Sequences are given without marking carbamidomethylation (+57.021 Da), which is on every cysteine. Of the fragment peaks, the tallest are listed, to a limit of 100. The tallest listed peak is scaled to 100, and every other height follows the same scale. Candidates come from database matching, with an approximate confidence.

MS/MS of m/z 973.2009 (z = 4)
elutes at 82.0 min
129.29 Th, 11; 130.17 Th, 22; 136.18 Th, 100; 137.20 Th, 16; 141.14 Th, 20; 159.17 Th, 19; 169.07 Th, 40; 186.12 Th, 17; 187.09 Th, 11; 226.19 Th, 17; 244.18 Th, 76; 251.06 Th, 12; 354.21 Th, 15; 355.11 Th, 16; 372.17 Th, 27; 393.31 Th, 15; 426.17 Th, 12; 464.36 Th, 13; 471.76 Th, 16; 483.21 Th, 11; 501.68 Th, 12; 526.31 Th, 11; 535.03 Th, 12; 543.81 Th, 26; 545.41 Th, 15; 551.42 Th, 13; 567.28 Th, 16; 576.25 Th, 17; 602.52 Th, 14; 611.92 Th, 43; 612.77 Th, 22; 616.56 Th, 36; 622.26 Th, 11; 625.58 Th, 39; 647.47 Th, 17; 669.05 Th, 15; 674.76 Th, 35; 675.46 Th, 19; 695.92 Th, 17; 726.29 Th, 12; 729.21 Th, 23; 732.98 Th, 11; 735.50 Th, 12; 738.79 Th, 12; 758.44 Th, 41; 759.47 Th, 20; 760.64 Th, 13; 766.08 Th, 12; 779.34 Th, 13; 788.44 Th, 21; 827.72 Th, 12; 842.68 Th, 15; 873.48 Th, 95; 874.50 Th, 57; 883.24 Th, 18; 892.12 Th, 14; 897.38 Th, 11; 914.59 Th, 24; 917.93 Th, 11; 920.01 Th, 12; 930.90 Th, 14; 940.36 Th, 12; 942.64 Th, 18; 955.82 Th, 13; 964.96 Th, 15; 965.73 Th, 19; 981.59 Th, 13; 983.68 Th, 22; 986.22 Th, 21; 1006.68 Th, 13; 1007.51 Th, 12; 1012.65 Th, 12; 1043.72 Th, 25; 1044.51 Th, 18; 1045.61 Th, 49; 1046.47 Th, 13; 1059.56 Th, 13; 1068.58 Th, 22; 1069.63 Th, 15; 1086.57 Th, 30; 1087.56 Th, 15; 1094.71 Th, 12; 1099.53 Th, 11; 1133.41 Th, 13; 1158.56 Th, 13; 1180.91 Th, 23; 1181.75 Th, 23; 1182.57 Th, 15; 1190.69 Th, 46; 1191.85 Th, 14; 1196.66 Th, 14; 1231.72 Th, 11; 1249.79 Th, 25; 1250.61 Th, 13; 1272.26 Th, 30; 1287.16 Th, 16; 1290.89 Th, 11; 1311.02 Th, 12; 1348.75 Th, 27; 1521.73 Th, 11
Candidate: VVGHAWYWSYVYPAEGDKGGFTFDANVDEEQQPK
P(correct): 0.90
PTMs: none; Molecular formula: C180H245N43O55; Monoisotopic mass: 3888.7696 Da; Precursor mass error: +1.3 ppm; Bond coverage: 9 of 33; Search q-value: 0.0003; Species: Methylorubrum extorquens; Observed mass: 3888.774 Da; Residues whose order the peaks leave open: V1-H4, W6-Y10, Y12-D17, K18-V27, E29-Q31, P33-K34
Assigned peaks: 130.17 (y1-NH3), 136.18 (Y immonium), 159.17 (W immonium), 226.19 (y2-H2O), 244.18 (y2), 372.17 (y3), 393.31 (b4), 464.36 (b5), 543.81 (b9^2 or y9^2), 625.58 (b10^2), 674.76 (b11^2), 758.44 (y6), 759.47 (y6 M+1), 873.48 (y7), 874.50 (y7 M+1), 955.82 (y17^2), 1068.58 (b9-H2O or y9-H2O), 1086.57 (y9 or b9), 1348.75 (b11)

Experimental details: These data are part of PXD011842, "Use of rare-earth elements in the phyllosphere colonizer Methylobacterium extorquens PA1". Sample source (organism): Methylorubrum extorquens PA1. The sample: strain: PA1; material: bacterial cells. The digestion used trypsin. The peptide ions were fragmented by HCD; the mass spectrometer was Orbitrap Fusion. Fragment tolerance: 0.5 m/z.